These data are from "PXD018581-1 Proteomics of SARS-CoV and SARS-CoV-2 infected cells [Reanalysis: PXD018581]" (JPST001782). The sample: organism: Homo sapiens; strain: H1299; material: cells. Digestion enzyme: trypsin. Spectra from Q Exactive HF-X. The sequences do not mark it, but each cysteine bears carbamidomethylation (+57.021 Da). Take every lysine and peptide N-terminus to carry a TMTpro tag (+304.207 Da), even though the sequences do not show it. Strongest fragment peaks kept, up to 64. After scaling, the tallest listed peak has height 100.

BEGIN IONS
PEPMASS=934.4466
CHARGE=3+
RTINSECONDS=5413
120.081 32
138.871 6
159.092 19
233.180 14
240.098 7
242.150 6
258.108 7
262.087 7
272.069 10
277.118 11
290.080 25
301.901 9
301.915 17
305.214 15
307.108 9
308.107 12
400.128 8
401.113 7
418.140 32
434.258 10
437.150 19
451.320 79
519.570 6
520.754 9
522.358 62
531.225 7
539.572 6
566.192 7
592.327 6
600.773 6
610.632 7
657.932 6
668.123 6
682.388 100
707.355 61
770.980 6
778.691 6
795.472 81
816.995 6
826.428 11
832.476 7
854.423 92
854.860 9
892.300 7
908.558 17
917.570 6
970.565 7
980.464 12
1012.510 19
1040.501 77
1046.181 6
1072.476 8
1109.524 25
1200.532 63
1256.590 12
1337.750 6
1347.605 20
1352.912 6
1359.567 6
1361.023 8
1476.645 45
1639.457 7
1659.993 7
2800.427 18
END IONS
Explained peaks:
682.39	y3
854.42	b5
795.47	y4
451.32	y1
1040.50	b6
1200.53	b7
522.36	y2
707.36	b4
1476.65	b9
418.14	int(CEQ)
120.08	immonium F
290.08	int(EC)
1347.61	b8
437.15	int(CFE)
159.09	immonium W
1012.51	a6
908.56	y5
305.21	intact tag
308.11	int(CF)
277.12	int(FE)
826.43	a5
434.26	b1
272.07	int(EC-H2O)
400.13	int(CEQ-H2O)
566.19	int(FECE)
531.23	int(CEQL)
240.10	int(EQ-H2O)
258.11	int(EQ)
262.09	int(EC-CO)
592.33	b3
242.15	int(QL)
Potential peptides:
1. ESADFWCFECEQLLCAK | 99%
Modifications: only the fixed ones
Formula: C111[13C]14H187N25[15N]4O37S3
Theoretical neutral mass: 2800.3156 Da
Share of listed intensity explained: 78%
Backbone bonds with an ion: 13 of 16
Measured neutral mass: 2800.318 Da